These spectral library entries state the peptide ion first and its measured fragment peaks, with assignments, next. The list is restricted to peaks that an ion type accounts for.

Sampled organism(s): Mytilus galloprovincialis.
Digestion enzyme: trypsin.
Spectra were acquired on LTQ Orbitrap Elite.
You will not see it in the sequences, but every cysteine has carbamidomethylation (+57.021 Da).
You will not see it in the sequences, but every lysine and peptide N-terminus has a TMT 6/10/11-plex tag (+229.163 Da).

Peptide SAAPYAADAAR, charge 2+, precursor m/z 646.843
136.076	18	imm. Y
158.092	13	y1-NH3
175.119	35	y1
230.170	100	tag ion
289.207	7	a1
300.167	9	y3-NH3
317.192	41	y3
388.240	25	b2
459.276	32	b3
719.392	34	b5
834.409	34	y8
Match confidence: near certain, 98%

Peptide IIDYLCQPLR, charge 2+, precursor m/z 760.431
133.043	10	imm. C(cam)
136.076	35	imm. Y
158.092	6	y1-NH3
175.118	34	y1
230.170	83	tag ion
271.177	6	y2-NH3
315.259	26	a1
343.253	28	b1
368.229	22	y3-NH3
385.256	16	y3
392.181	13	int IDY
456.337	5	b2
513.316	6	y4
571.365	54	b3
673.347	5	y5
734.427	48	b4
847.511	39	b5
949.491	100	y7
979.543	8	a6
1007.541	11	b6
1064.516	44	y8
1135.598	9	b7
1177.606	32	y9
Match confidence: near certain, 99%

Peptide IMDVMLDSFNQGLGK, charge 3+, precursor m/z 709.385
120.081	26	imm. F
433.297	58	y2
546.381	31	y3
589.323	55	b3
603.400	59	y4
688.389	81	b4
819.428	100	b5
932.509	33	b6
Match confidence: near certain, 99%

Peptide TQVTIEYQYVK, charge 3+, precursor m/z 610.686
101.071	6	imm. Q
102.055	7	imm. E
136.076	100	imm. Y
230.170	76	tag ion
376.276	67	y1
459.276	24	b2
475.345	35	y2
558.346	17	b3
638.408	29	y3
641.381	18	b4-H2O
659.392	37	b4
772.475	18	b5
901.515	37	b6
Match confidence: near certain, 99%

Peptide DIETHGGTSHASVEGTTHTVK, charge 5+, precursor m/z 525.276
110.071	100	imm. H
159.077	2	int GT
159.112	6	int SV-CO
167.092	1	int HG-CO
187.107	1	int SV
195.088	2	int HG
211.119	2	int TH-CO
230.170	8	tag ion
239.113	5	int TH
345.198	6	b1
376.276	19	y1
413.218	2	b5++
430.286	3	a2
458.281	6	b2
475.344	21	y2
555.274	2	b9-H2O++
559.329	5	a3
576.391	35	y3
587.323	19	b3
660.376	2	a4
670.362	3	b4-H2O
688.371	19	b4
695.435	3	y4-H2O
713.448	8	y4
814.500	2	y5
825.433	4	b5
915.539	3	y6
Match confidence: near certain, 99%